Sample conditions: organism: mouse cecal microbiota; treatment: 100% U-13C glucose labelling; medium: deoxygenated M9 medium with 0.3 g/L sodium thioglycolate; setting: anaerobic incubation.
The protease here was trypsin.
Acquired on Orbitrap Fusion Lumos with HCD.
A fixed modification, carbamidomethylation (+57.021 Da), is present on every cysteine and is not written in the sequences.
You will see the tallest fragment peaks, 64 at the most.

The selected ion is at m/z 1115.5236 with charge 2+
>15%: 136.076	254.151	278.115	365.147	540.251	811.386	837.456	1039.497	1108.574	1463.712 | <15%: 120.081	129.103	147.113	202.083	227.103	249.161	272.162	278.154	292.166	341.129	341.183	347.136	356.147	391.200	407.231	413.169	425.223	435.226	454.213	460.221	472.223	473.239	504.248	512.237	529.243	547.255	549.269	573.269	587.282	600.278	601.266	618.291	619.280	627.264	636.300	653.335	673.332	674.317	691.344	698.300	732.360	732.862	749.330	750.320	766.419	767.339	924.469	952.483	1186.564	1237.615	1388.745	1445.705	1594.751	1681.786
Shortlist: {"ASIYNSMPEEGVDALIDFMK": "99%"}
Theoretical neutral mass: 2229.0334 Da
Mass error: -0.3 ppm
Backbone bonds with an ion: 15 of 19
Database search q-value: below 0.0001
Assignments:
1463.712 → y13
254.151 → b3-H2O
837.456 → y7
540.251 → y4
278.115 → int YN
1108.574 → y10
365.147 → int YNS
136.076 → immonium Y
653.335 → y5
952.483 → y8
347.136 → int YNS-H2O
618.291 → b6-H2O
425.223 → y3
766.419 → y6
636.300 → b6
627.264 → int PEEGVD
278.154 → y2
356.147 → int PEE
1237.615 → y11
1594.751 → y14
732.862 → y13^2 13C
272.162 → b3
512.237 → int PEEGV
732.360 → y13^2
1681.786 → y15
391.200 → int IYN
619.280 → b6-NH3
435.226 → b4
749.330 → b7-H2O
147.113 → y1
227.103 → int PE
202.083 → int NS
407.231 → a4
1445.705 → y13-H2O
750.320 → b7-NH3
549.269 → b5
413.169 → int PEEG
120.081 → immonium F
767.339 → b7
129.103 → y1-H2O